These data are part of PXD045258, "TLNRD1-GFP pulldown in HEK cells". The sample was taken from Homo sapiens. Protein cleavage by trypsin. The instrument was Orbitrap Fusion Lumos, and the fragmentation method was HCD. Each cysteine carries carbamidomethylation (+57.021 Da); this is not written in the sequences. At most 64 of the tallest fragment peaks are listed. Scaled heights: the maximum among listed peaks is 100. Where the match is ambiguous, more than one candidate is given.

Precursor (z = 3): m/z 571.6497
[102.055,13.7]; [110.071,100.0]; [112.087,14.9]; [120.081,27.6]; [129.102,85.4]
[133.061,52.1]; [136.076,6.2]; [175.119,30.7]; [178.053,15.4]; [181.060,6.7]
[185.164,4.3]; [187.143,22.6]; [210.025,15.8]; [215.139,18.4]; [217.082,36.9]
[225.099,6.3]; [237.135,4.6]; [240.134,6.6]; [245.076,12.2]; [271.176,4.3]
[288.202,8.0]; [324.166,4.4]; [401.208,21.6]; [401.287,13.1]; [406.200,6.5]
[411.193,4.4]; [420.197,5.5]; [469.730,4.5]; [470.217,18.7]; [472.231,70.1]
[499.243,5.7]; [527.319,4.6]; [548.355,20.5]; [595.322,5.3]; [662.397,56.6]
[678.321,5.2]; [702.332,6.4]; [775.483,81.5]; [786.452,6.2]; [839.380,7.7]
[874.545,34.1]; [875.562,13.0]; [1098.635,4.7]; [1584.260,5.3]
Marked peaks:
m/z 102.055: imm E
m/z 110.071: imm H
m/z 112.087: imm R-NH3
m/z 120.081: imm F
m/z 175.119: y1
m/z 217.082: a2
m/z 225.099: int(SH)
m/z 237.135: int(HV)
m/z 245.076: b2
m/z 271.176: y2-NH3
m/z 288.202: y2
m/z 324.166: int(SHV)
m/z 401.287: y3
m/z 411.193: b7-H2O^2+
m/z 420.197: b7^2+
m/z 469.730: b8^2+
m/z 548.355: y4
m/z 662.397: y5
m/z 702.332: b6
m/z 775.483: y6
m/z 839.380: b7
m/z 874.545: y7
m/z 1098.635: y9
Possible sequences:
1) DEKEISHVLNFLIR (99%)
Mods: none
Molecular formula: C77H125N21O23
Monoisotopic mass: 1711.9257 Da
Mass error: +0.9 ppm
Intensity explained: 56%
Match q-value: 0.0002
Protein match: U3 small nucleolar RNA-associated protein 15 homolog (UTP15, Q8TED0)
Protein positions: 414-427
Measured neutral mass: 1711.927 Da